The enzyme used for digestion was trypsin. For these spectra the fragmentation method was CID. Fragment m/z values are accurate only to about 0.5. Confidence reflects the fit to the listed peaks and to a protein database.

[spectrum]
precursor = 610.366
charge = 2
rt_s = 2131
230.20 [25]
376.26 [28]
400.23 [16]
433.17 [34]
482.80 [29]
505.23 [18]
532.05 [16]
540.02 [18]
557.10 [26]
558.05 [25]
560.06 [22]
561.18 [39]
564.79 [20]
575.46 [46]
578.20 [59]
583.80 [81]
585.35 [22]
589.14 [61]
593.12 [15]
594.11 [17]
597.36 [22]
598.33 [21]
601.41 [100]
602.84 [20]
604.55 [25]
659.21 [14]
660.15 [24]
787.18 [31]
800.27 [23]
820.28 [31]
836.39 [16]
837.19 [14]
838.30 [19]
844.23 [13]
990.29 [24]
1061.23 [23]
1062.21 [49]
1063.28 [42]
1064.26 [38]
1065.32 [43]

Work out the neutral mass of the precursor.
1218.717 Da [(m/z − 1.00728) × 2].

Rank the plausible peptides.
1. [TMT6plex]-GLC[Carbamidomethyl]VQGK[TMT6plex]: 95%

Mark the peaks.
601.41 precursor-H2O²⁺ | 561.18 y3 | 433.17 y2 | 787.18 b5 | 820.28 y5 | 376.26 y1 | 660.15 y4 | 560.06 b3 | 400.23 b2 | 532.05 a3 | 659.21 b4 | 844.23 b6

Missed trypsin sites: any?
None were missed.

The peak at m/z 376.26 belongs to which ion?
m/z 376.26: y1, the last residue (K), charge 1+.

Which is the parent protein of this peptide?
Tenascin (Tnc, Q80YX1), residues 447 to 453.

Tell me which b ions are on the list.
b2, b3, b4, b5 and b6.